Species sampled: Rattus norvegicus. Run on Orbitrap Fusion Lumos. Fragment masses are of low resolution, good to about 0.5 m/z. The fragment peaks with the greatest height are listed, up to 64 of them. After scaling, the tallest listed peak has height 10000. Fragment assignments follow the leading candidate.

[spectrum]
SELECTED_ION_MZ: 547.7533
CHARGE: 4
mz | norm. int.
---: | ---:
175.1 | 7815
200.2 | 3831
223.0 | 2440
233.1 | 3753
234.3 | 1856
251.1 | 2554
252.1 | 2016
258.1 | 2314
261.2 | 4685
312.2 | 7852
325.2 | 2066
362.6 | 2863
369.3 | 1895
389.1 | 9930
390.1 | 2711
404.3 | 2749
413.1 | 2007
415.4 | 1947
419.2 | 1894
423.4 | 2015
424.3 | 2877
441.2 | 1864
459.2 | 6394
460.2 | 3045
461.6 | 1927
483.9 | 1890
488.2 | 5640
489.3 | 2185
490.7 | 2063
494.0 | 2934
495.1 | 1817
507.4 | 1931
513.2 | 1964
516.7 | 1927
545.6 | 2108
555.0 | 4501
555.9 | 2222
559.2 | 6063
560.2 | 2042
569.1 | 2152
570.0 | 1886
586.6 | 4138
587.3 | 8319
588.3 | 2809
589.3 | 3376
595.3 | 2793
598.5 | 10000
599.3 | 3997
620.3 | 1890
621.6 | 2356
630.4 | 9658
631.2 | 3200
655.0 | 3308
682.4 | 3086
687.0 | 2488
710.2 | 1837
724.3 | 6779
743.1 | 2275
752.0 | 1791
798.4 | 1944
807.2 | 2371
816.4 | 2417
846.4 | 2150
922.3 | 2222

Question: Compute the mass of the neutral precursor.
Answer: Taking the proton mass 1.00728 off the m/z and then multiplying by 4 gives 2186.984 Da.

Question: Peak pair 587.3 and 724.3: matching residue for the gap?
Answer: It works out to 137.0, which fits histidine (H) (residue mass 137.1).

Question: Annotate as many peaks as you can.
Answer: 175.1 (y1), 312.2 (y2), 459.2 (y3), 587.3 (y4), 724.3 (y5), 586.6 (y9(2+)), 630.4 (y10(2+)), 687.0 (y11(2+)), 261.2 (b2), 389.1 (b3), 488.2 (b4), 559.2 (b5), 816.4 (b7), 441.2 (y3-18), 233.1 (a2), 390.1 (b3 isotope), 489.3 (b4 isotope), 560.2 (b5 isotope), 588.3 (y4 isotope)

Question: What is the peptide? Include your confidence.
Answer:
1. M(+15.99)LQVAQELSGEDM(+15.99)HQFHR (prob. 99%)

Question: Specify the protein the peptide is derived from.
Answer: Translin-associated protein X (Tsnax, Q9JHB5), residues 101 to 118.

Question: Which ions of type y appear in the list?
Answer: y1, y2, y3, y4, y5, y9, y10 and y11.

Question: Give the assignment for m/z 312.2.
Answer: What appears at m/z 312.2 is y2, namely the last 2 residues (HR), charge 1+.

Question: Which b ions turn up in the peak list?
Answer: b2, b3, b4, b5 and b7.